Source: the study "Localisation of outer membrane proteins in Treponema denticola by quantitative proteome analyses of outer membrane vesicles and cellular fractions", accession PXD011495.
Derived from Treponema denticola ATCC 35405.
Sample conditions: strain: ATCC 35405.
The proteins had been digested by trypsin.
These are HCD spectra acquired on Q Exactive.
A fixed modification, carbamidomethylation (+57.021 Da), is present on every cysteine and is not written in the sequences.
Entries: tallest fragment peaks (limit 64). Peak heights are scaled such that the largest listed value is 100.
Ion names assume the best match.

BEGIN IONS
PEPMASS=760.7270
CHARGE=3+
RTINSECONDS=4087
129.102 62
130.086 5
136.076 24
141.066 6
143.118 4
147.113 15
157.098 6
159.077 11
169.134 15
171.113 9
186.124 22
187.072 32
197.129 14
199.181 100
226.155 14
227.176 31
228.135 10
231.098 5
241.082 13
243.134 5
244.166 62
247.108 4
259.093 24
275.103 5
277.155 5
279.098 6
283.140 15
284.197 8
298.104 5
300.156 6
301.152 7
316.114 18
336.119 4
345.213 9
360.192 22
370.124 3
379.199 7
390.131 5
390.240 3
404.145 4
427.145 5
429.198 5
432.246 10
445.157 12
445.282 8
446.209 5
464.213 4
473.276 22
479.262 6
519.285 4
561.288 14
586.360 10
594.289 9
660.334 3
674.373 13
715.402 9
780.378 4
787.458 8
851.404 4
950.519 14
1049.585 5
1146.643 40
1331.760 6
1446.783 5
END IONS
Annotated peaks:
a2	199.181
y1-H2O	129.102
y2	244.166
y10	1146.643
internal GE	187.072
b2	227.176
internal EE	259.093
imm(Y)	136.076
internal PVY	360.192
internal GK	186.124
internal PVYL	473.276
internal GEE	316.114
internal PV-CO	169.134
y1	147.113
y5	561.288
y8	950.519
y2-H2O	226.155
internal PV	197.129
y6	674.373
internal EE-H2O	241.082
internal GEEE	445.157
internal GE-CO	159.077
y4	432.246
internal PVYLI	586.360
y3	345.213
internal PVYLIE	715.402
internal LG	171.113
y7	787.458
b3	284.197
internal DGK	301.152
internal LGE	300.156
y12	1331.760
internal YD	279.098
internal GEE-H2O	298.104
internal IE	243.134
internal YL	277.155
y1-NH3	130.086
y9	1049.585
internal EE-CO	231.098
y13	1446.783
internal LGEE	429.198
internal YLIE	519.285
internal YDGK	464.213
internal YDG	336.119
internal LG-CO	143.118
internal YLI	390.240
Putative peptide: ILGEEEYDGKPVYLIESTPK 99%
Modified residues: none; Formula: C104H162N22O35; Mass error: +0.8 ppm; Explained intensity: 87%; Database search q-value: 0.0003; Protein: Uncharacterized protein TP-0789 domain-containing protein (TDE_0468, Q73QH5); Protein positions: 147-166; Residues whose order the peaks leave open: E4-Y7, G9-K10